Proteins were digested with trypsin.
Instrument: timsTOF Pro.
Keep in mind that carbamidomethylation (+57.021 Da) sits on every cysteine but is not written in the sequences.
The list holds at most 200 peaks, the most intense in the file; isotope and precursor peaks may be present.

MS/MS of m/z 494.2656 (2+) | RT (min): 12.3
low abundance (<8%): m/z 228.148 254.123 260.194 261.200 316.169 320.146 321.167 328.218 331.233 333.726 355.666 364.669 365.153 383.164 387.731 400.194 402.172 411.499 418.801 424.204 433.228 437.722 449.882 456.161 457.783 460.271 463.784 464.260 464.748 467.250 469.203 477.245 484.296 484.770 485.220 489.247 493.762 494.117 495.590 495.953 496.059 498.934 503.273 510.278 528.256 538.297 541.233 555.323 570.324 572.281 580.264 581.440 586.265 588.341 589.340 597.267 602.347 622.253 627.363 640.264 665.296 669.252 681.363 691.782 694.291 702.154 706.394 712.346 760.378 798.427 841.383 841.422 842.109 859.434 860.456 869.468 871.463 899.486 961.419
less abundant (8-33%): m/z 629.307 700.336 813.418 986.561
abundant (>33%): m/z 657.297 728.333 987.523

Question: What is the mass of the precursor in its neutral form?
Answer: Neutral mass: 986.517 Da; formula: (m/z − 1.00728) × 2.

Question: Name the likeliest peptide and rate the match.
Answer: ARGDAGEALK, probability 0.99

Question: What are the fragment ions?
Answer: 260.19 -> y2, 331.23 -> y3, 460.27 -> y4, 588.34 -> y6, 760.38 -> y8, 228.15 -> b2, 400.19 -> b4, 528.26 -> b6, 657.30 -> b7, 728.33 -> b8, 364.67 -> b8^2, 841.42 -> b9, 570.32 -> y6-H2O, 383.16 -> b4-NH3, 640.26 -> b7-NH3, 320.15 -> b7-H2O^2, 355.67 -> b8-H2O^2, 700.34 -> a8, 813.42 -> a9, 987.52 -> parent

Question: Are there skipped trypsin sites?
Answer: 1; cleavage was missed after R2.

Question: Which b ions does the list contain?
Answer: b2, b4, b6, b7, b8 and b9.